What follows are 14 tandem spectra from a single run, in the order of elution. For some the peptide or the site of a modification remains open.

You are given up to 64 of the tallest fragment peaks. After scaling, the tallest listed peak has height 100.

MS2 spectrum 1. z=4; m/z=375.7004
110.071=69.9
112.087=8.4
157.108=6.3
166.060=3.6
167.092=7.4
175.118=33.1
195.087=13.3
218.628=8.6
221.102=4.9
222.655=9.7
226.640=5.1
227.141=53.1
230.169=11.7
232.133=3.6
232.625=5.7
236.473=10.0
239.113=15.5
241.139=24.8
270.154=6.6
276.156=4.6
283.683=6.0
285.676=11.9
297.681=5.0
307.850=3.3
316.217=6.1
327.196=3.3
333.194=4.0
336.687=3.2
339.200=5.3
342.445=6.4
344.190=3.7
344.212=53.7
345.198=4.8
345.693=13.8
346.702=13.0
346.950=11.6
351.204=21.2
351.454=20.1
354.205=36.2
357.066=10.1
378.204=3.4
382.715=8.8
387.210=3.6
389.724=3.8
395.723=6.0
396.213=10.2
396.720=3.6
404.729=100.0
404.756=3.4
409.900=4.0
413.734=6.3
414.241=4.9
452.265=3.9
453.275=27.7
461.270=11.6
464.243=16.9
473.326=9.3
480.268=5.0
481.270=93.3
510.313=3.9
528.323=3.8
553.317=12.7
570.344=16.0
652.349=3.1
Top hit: (+229.16)-NHITHGS(+79.97)LRR
Reliability: fairly confident
Share of listed intensity explained: 70% | Bond coverage: 5 of 9
What each peak is: y(1) 175.118, y(3)++ 222.655, b(1) 344.212, b(2) 481.270, b(2)++ 241.139, b(3)++ 297.681, y(1)-H2O 157.108, y(5)-H3PO4 570.344, y(5)-H3PO4++ 285.676, y(6)-H3PO4++ 354.205, y(7)-H3PO4++ 404.729, y(8)-H3PO4++ 461.270, b(2)-NH3 464.243, b(2)-H2O++ 232.133, b(2)-NH3++ 232.625, b(4)-H2O++ 339.200, a(1) 316.217, a(2) 453.275, p-H3PO4++++ 351.204, internal-HG-CO 167.092, internal-HG 195.087, internal-TH-H2O 221.102, internal-TH 239.113, immonium H 110.071, immonium R-NH3 112.087, tag ion 230.169, p-H3PO4++++ M+1 351.454

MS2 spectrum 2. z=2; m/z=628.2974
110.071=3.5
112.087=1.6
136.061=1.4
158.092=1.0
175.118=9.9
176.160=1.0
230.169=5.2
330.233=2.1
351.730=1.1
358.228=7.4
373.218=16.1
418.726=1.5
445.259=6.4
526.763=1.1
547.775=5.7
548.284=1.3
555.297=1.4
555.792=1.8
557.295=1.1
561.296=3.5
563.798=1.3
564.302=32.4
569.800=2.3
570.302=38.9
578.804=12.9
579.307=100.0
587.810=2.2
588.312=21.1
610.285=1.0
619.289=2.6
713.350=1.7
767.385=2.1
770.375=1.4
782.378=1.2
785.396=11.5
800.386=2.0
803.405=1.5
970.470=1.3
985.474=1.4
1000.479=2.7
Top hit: (+229.16)-QSPSSS(+79.97)PTR
Reliability: leaning
Other possibilities: (+229.16)-QSPS(+79.97)SSPTR, doubtful; (+229.16)-QSPSS(+79.97)SPTR, doubtful
The peaks do not settle the modification site.
What each peak is (best match): y(1) 175.118, y(3) 373.218, b(1) 358.228, b(2) 445.259, y(1)-NH3 158.092, y(7)-H3PO4 713.350, y(8)-H3PO4 800.386, b(6)-H3PO4 785.396, a(1) 330.233, p-H3PO4++ 579.307, p-H2O++ 619.289, immonium R-NH3 112.087, tag ion 230.169

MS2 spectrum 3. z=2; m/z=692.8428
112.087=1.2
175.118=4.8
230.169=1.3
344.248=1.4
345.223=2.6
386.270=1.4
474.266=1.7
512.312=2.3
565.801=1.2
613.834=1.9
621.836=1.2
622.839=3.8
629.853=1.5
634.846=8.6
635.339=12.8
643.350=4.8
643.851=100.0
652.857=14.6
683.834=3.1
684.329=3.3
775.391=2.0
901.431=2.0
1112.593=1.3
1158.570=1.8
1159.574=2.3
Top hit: (+229.16)-RGS(+79.97)ATEEAVR
Reliability: confident
Share of listed intensity explained: 69% | Bond coverage: 5 of 9
What each peak is: y(1) 175.118, y(3) 345.223, y(4) 474.266, y(7) 775.391, b(1) 386.270, y(9)-H3PO4 901.431, b(3)-H3PO4 512.312, b(9)-H3PO4 1112.593, p-H3PO4++ 643.851, p-H2O++ 683.834, p-NH3++ 684.329, immonium R-NH3 112.087, tag ion 230.169

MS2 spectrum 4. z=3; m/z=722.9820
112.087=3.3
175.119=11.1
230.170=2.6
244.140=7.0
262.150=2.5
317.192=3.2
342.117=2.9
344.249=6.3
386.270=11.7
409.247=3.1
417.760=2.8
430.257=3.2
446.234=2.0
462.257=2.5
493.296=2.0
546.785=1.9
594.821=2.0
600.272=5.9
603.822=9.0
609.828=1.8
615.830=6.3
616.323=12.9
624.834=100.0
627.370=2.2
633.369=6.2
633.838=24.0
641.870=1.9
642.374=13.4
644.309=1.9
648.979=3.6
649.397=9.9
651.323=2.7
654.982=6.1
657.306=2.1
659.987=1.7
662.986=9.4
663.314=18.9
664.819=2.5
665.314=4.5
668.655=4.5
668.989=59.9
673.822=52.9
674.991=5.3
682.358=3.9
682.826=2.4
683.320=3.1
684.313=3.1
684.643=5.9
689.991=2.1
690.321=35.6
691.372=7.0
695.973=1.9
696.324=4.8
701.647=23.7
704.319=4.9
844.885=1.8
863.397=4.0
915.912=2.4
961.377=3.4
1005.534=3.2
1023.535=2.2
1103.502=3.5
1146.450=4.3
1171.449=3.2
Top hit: (+229.16)-M(+15.99)AYRRS(+79.97)EEDEEEAAR
Reliability: fairly confident
Share of listed intensity explained: 17% | Bond coverage: 5 of 14
What each peak is: y(1) 175.119, y(3) 317.192, y(4) 446.234, y(6) 704.319, b(5)++ 462.257, y(10)-H3PO4 1146.450, b(9)-H3PO4++ 683.320, p-H3PO4+++ 690.321, p-CH4SO+++ 701.647, immonium R-NH3 112.087, tag ion 230.170

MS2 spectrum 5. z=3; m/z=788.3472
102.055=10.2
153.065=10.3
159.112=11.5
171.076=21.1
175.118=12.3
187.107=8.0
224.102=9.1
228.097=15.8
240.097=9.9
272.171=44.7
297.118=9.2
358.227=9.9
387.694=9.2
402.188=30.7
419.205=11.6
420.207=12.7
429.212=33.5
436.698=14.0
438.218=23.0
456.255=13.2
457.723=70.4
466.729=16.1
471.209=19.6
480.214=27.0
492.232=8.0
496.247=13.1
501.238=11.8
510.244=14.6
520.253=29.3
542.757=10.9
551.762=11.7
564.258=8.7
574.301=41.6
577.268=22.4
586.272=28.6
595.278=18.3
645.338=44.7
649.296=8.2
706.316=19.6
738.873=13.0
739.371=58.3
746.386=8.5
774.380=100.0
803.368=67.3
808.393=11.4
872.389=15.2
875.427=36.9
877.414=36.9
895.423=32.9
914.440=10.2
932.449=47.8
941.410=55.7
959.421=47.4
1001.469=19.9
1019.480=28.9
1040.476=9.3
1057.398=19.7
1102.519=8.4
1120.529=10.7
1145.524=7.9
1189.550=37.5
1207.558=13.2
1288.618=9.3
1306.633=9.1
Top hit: (+229.16)-QTDAETGSTSVSS(+79.97)PGETM(+15.99)PR
Reliability: confident
Share of listed intensity explained: 61% | Bond coverage: 17 of 19
What each peak is: y(1) 175.118, y(2) 272.171, y(3) 419.205, y(4) 520.253, y(5) 649.296, y(6) 706.316, y(7) 803.368, y(7)++ 402.188, y(9) 1057.398, b(1) 358.227, b(3) 574.301, b(4) 645.338, b(5) 774.380, b(6) 875.427, b(7) 932.449, b(8) 1019.480, b(9) 1120.529, b(10) 1207.558, b(11) 1306.633, y(4)-CH4SO 456.255, y(7)-CH4SO 739.371, y(8)-H3PO4 872.389, y(8)-H3PO4++ 436.698, y(9)-H3PO4 959.421, y(9)-H3PO4++ 480.214, y(11)-H3PO4 1145.524, b(7)-H2O 914.440, b(8)-H2O 1001.469, b(9)-H2O 1102.519, b(10)-H2O 1189.550, b(11)-H2O 1288.618, a(5) 746.386, internal-SV-CO 159.112, internal-SV 187.107, immonium E 102.055

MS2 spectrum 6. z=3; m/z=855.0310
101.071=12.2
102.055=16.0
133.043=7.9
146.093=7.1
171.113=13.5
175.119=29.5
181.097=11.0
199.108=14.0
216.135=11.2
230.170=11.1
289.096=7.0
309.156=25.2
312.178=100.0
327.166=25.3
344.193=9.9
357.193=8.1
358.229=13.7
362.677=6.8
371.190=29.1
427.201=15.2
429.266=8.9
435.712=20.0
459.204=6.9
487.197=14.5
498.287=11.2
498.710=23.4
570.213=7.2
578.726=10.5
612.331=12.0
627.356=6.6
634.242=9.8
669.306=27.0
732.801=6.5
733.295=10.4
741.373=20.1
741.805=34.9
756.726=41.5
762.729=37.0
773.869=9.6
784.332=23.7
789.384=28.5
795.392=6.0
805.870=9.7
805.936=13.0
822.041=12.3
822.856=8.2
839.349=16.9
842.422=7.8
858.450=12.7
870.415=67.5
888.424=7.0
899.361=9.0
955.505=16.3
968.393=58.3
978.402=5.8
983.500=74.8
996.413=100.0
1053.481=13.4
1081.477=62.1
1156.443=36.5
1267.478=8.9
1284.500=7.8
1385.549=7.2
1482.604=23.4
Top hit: (+229.16)-QAS(+79.97)NEELPTQC(+57.02)PDDNQDHR
Reliability: confident
Share of listed intensity explained: 76% | Bond coverage: 15 of 18
What each peak is: y(1) 175.119, y(2) 312.178, y(3) 427.201, y(5) 669.306, y(6) 784.332, y(7) 899.361, y(8) 996.413, y(8)++ 498.710, y(9) 1156.443, y(9)++ 578.726, y(10) 1284.500, y(11) 1385.549, y(12) 1482.604, y(12)++ 741.805, b(1) 358.229, b(2) 429.266, b(5) 839.349, b(6) 968.393, b(7) 1081.477, y(8)-H2O 978.402, y(9)-NH3++ 570.213, y(10)-NH3 1267.478, y(10)-NH3++ 634.242, y(12)-H2O++ 732.801, y(12)-NH3++ 733.295, b(3)-H3PO4 498.287, b(4)-H3PO4 612.331, b(5)-H3PO4 741.373, b(6)-H3PO4 870.415, b(7)-H3PO4 983.500, a(7) 1053.481, internal-PT-CO 171.113, internal-PT-H2O 181.097, internal-PT 199.108, internal-QC(+57.02) 289.096, internal-PTQ-H2O 309.156, internal-PTQ 327.166, internal-PTQC(+57.02) 487.197, immonium Q 101.071, immonium E 102.055, immonium C(cam) 133.043, tag ion 230.170

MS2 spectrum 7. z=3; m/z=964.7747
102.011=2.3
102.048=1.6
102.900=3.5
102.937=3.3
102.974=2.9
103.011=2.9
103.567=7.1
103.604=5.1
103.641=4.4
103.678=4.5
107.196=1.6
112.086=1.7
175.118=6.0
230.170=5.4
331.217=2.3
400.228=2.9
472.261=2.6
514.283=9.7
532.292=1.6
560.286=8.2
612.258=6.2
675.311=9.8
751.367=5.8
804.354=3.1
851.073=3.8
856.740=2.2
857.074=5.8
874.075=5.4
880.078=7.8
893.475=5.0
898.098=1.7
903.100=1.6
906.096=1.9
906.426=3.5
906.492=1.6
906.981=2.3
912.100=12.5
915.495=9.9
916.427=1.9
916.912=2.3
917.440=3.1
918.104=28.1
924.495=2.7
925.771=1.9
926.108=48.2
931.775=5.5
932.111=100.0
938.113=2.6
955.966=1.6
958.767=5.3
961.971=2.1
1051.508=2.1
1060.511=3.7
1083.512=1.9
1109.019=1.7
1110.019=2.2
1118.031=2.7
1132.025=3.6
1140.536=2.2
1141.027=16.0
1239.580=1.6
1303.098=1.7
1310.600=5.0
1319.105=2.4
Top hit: (+229.16)-SQDDELLGREEGVQHGGEDGRGS(+79.97)R
Reliability: fairly confident
Share of listed intensity explained: 48% | Bond coverage: 9 of 23
What each peak is: y(1) 175.118, y(5) 612.258, b(3) 560.286, b(4) 675.311, b(5) 804.354, b(6) 917.440, b(11)++ 751.367, b(15)++ 961.971, b(18)++ 1083.512, b(19)++ 1141.027, y(5)-H3PO4 514.283, y(20)-H3PO4++ 1060.511, y(21)-H3PO4++ 1118.031, b(19)-H2O++ 1132.025, b(23)-H3PO4++ 1310.600, a(3) 532.292, p-H3PO4+++ 932.111, p-H2O+++ 958.767, immonium R-NH3 112.086, tag ion 230.170

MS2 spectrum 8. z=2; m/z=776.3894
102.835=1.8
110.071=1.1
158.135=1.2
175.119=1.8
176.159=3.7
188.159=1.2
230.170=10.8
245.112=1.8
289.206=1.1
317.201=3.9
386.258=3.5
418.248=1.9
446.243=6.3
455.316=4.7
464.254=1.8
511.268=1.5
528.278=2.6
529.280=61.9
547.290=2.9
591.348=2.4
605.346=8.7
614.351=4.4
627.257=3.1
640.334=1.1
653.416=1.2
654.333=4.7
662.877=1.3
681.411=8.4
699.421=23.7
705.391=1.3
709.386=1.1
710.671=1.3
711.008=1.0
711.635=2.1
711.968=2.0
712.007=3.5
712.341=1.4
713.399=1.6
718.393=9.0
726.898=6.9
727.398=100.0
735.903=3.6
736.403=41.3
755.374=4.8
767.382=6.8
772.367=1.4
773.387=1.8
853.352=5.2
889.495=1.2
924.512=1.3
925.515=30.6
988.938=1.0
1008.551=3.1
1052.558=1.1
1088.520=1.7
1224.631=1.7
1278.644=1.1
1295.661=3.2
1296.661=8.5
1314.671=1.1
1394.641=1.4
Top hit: (+229.16)-SET(+79.97)PEPK(+229.16)PE
Reliability: confident
Share of listed intensity explained: 69% | Bond coverage: 5 of 8
What each peak is: y(2) 245.112, y(4) 699.421, y(6) 925.515, b(1) 317.201, b(2) 446.243, b(3) 627.257, b(5) 853.352, b(7)++ 654.333, y(4)-H2O 681.411, y(7)-H3PO4 1008.551, y(7)-H2O 1088.520, b(3)-H3PO4 529.280, b(5)-H3PO4 755.374, b(7)-H3PO4++ 605.346, a(1) 289.206, a(2) 418.248, p-H3PO4++ 727.398, p-H2O++ 767.382, internal-PK(+229.16) 455.316, tag ion 230.170

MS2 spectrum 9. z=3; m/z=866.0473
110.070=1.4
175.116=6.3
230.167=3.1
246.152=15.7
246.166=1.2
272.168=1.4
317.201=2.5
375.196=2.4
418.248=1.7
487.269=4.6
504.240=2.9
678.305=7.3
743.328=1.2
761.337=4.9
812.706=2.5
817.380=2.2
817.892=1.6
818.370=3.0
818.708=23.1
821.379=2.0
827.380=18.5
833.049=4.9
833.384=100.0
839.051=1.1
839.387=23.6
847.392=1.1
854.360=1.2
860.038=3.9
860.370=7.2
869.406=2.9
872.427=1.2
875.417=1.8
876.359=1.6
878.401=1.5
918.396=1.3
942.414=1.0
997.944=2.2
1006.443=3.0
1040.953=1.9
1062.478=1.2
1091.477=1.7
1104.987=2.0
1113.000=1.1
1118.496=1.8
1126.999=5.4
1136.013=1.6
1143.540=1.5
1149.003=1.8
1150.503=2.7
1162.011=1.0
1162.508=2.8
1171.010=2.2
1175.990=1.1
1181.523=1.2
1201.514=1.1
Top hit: (+229.16)-STS(+79.97)QQEAAEHWRDQEEEAR
Reliability: confident
Share of listed intensity explained: 63% | Bond coverage: 11 of 18
What each peak is: y(1) 175.116, y(2) 246.152, y(3) 375.196, y(4) 504.240, y(6) 761.337, y(7) 876.359, y(10)++ 678.305, y(15)++ 942.414, y(16)++ 1006.443, b(1) 317.201, b(2) 418.248, b(13)++ 918.396, b(17)++ 1175.990, y(6)-H2O 743.328, y(9)-NH3 1201.514, y(17)-H3PO4++ 1040.953, y(18)-H3PO4++ 1091.477, b(3)-H3PO4 487.269, b(6)-H3PO4 872.427, b(9)-H3PO4 1143.540, b(13)-H3PO4++ 869.406, b(16)-H3PO4++ 1062.478, b(17)-H3PO4++ 1126.999, b(18)-H3PO4++ 1162.508, p-H3PO4+++ 833.384, p-H2O+++ 860.038, p-NH3+++ 860.370, immonium H 110.070

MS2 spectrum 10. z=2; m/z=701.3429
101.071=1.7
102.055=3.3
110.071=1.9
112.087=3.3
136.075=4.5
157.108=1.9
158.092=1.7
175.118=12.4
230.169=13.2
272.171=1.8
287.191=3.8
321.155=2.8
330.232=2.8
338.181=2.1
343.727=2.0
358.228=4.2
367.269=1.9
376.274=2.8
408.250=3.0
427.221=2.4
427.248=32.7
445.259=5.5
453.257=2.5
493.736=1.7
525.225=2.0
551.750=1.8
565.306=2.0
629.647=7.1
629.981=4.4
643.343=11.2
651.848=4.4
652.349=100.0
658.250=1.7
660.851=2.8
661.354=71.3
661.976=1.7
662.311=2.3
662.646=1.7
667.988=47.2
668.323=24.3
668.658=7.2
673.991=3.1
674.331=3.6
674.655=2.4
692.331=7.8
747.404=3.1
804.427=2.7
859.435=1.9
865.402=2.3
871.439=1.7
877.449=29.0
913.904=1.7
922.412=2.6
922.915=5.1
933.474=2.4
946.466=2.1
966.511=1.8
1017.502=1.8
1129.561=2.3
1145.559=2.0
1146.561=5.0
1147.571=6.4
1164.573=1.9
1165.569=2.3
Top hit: (+229.16)-GAS(+79.97)PSQNLYR
Reliability: confident
Share of listed intensity explained: 47% | Bond coverage: 6 of 9
What each peak is: y(1) 175.118, y(2) 338.181, y(4) 565.306, y(7) 877.449, b(1) 287.191, b(2) 358.228, b(3) 525.225, y(1)-H2O 157.108, y(1)-NH3 158.092, y(2)-NH3 321.155, y(7)-H2O 859.435, y(8)-H3PO4 946.466, y(9)-H3PO4 1017.502, b(3)-H3PO4 427.248, b(8)-H3PO4 966.511, a(2) 330.232, p-H3PO4++ 652.349, p-H2O++ 692.331, immonium Q 101.071, immonium R-NH3 112.087, immonium Y 136.075, tag ion 230.169

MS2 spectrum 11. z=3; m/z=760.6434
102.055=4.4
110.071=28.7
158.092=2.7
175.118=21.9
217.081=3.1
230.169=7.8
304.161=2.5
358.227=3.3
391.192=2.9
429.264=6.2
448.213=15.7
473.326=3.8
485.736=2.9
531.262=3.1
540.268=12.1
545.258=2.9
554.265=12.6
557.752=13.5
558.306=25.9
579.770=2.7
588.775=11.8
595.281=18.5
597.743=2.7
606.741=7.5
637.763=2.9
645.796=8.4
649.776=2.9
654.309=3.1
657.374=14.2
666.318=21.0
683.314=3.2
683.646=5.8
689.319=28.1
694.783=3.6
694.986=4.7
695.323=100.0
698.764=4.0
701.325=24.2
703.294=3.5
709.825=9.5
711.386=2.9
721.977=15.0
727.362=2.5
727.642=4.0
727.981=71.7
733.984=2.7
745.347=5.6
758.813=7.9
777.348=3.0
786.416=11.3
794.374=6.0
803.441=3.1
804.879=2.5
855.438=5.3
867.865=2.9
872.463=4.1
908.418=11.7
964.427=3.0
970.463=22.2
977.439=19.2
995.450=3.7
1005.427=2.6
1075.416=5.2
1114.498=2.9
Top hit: (+229.16)-GAAEVES(+79.97)DHS(+79.97)NQAFGSER
Reliability: confident
Share of listed intensity explained: 58% | Bond coverage: 15 of 17
What each peak is: y(1) 175.118, y(2) 304.161, y(3) 391.192, y(4) 448.213, y(5) 595.281, y(6) 666.318, y(7) 794.374, y(8) 908.418, y(9) 1075.416, y(10)++ 606.741, b(2) 358.227, b(3) 429.264, b(4) 558.306, b(5) 657.374, b(6) 786.416, y(1)-NH3 158.092, y(7)-NH3 777.348, y(9)-H3PO4 977.439, y(10)-H3PO4 1114.498, y(10)-H3PO4++ 557.752, y(12)-H3PO4++ 698.764, b(7)-H3PO4 855.438, b(8)-H3PO4 970.463, b(9)-H3PO4++ 554.265, b(10)-H3PO4++ 637.763, b(11)-H3PO4++ 694.783, b(12)-H3PO4++ 758.813, b(14)-H3PO4++ 867.865, p-H3PO4+++ 727.981, internal-SE 217.081, immonium E 102.055, immonium H 110.071, tag ion 230.169

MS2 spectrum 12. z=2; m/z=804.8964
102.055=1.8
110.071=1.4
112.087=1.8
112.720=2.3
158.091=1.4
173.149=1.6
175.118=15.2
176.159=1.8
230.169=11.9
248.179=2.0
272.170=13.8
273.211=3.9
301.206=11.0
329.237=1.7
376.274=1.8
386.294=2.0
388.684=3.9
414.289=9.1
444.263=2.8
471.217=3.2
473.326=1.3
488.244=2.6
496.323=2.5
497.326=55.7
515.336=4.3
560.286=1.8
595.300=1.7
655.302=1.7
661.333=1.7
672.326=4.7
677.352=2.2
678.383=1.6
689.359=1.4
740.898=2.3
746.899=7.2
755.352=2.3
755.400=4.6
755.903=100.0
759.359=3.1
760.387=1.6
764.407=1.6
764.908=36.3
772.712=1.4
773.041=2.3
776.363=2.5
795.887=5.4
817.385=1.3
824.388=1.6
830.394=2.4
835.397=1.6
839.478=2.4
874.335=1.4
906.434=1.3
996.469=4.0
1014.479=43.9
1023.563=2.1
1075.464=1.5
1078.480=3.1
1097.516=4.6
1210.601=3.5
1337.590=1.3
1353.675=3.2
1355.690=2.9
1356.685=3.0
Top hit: (+229.16)-ALT(+79.97)PSASPSPSER
Reliability: confident
Share of listed intensity explained: 69% | Bond coverage: 8 of 12
What each peak is: y(1) 175.118, y(4) 488.244, y(6) 672.326, y(7) 759.359, y(8) 830.394, y(10) 1014.479, b(1) 301.206, b(2) 414.289, b(3) 595.300, y(1)-NH3 158.091, y(4)-NH3 471.217, y(6)-NH3 655.302, y(10)-H2O 996.469, y(11)-H3PO4 1097.516, y(12)-H3PO4 1210.601, b(3)-H3PO4 497.326, b(7)-H3PO4 839.478, b(9)-H3PO4 1023.563, a(1) 273.211, a(2) 386.294, p-H3PO4++ 755.903, p-H2O++ 795.887, immonium E 102.055, immonium R-NH3 112.087, tag ion 230.169

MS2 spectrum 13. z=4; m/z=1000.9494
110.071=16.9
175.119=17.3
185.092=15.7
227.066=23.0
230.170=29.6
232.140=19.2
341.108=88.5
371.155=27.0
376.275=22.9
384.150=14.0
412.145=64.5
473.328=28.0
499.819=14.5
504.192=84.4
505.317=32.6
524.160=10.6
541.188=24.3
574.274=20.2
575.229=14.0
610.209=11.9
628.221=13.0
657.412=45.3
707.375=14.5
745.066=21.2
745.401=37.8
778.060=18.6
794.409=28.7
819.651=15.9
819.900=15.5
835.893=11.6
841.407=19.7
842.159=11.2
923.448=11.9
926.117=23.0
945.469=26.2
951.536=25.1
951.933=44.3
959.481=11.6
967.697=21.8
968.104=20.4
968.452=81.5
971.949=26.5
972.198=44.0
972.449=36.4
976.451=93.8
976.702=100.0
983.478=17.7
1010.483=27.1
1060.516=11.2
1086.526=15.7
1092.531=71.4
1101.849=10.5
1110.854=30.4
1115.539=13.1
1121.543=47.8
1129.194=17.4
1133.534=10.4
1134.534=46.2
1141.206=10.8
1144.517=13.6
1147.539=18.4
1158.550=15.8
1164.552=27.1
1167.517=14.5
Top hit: (+42.01)-S(+79.97)DNAESPTENPK(+229.16)DEHSLQHAVTDHSESSDEK(+229.16)
Reliability: confident
Share of listed intensity explained: 46% | Bond coverage: 13 of 30
What each peak is: y(1) 376.275, y(2) 505.317, y(4) 707.375, y(5) 794.409, y(6) 923.448, y(7) 1010.483, y(8) 1147.539, y(8)++ 574.274, y(13)++ 835.893, y(21)+++ 945.469, y(22)+++ 983.478, y(25)+++ 1092.531, y(26)+++ 1121.543, y(27)+++ 1164.552, b(2)-H3PO4 227.066, b(3)-H3PO4 341.108, b(4)-H3PO4 412.145, b(5)-H3PO4 541.188, b(6)-H3PO4 628.221, p-H3PO4++++ 976.451, immonium H 110.071, tag ion 230.170, p-H3PO4++++ M+1 976.702

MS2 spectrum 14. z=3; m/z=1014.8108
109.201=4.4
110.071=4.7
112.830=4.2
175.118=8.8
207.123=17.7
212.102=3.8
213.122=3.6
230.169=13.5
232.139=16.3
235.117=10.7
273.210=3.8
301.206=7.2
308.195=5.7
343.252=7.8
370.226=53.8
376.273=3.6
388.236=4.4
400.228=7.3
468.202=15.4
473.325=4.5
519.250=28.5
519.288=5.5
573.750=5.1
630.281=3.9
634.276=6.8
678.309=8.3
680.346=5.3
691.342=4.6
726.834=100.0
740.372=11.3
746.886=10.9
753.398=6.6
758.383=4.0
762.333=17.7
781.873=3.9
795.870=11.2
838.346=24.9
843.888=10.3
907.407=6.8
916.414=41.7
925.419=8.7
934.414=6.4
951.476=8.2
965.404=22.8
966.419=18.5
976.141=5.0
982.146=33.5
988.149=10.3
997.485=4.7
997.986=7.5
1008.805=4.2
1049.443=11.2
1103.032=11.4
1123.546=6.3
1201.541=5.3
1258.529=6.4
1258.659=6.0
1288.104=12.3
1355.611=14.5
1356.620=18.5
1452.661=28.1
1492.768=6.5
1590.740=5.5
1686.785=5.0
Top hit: (+229.16)-AS(+79.97)PSGEPGGPPLPHPPGPGGIDQDSAEGR
Reliability: fairly confident
Share of listed intensity explained: 74% | Bond coverage: 13 of 28
What each peak is: y(1) 175.118, y(2) 232.139, y(5) 519.250, y(6) 634.276, y(7) 762.333, y(12) 1201.541, y(14) 1355.611, y(14)++ 678.309, y(15) 1452.661, y(15)++ 726.834, y(17) 1686.785, y(17)++ 843.888, y(20)++ 997.485, y(23)++ 1103.032, y(27)++ 1288.104, b(1) 301.206, b(2) 468.202, b(6) 838.346, b(9) 1049.443, b(12) 1356.620, b(14) 1590.740, b(14)++ 795.870, b(2)-H3PO4 370.226, b(6)-H3PO4 740.372, b(9)-H3PO4 951.476, b(12)-H3PO4 1258.659, b(14)-H3PO4 1492.768, b(14)-H3PO4++ 746.886, a(1) 273.210, p-H3PO4+++ 982.146, p-H2O+++ 1008.805, internal-PH-CO 207.123, internal-PGG 212.102, internal-PH 235.117, internal-PPL 308.195, internal-PGGPPL 519.288, immonium H 110.071, tag ion 230.169, y(20)++ M+1 997.986

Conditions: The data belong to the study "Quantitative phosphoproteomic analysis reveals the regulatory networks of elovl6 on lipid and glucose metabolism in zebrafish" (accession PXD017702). In terms of species, the sample is from Danio rerio. The peptides result from digestion with trypsin. Measured on Q Exactive Plus (HCD).